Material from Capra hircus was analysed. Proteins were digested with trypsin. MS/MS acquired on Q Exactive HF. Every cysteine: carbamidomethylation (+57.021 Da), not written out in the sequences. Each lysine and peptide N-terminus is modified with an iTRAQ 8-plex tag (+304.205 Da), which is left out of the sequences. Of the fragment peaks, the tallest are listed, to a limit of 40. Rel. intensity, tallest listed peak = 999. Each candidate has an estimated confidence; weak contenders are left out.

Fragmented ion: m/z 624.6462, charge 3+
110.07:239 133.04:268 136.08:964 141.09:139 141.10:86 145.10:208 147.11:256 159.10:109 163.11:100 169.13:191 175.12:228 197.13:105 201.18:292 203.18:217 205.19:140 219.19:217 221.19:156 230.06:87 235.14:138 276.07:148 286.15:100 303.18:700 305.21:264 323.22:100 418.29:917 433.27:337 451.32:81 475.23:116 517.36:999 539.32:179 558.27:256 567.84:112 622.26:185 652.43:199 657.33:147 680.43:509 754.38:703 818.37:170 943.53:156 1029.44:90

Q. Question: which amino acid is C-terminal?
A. R (arginine).

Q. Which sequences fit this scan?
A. LVYVCDPVM(+15.99)GDQR, confident, 99%

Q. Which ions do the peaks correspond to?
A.
133.04: immonium C(cam)
136.08: immonium Y
169.13: int. PV-CO
175.12: y1
197.13: int. PV
276.07: int. CD
286.15: y2-NH3
303.18: y2
305.21: tag ion
418.29: b1
475.23: y4
517.36: b2
558.27: y5-CH4SO
622.26: y5
652.43: a3
657.33: y6-CH4SO
680.43: b3
754.38: y7-CH4SO
818.37: y7
1029.44: y9-CH4SO

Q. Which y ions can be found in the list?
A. y1, y2, y4, y5 and y7.

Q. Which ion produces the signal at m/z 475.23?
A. m/z: 475.23 | Ion: y4 | Description: the last 4 residues (GDQR), charge 1+

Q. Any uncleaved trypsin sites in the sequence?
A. No site was missed.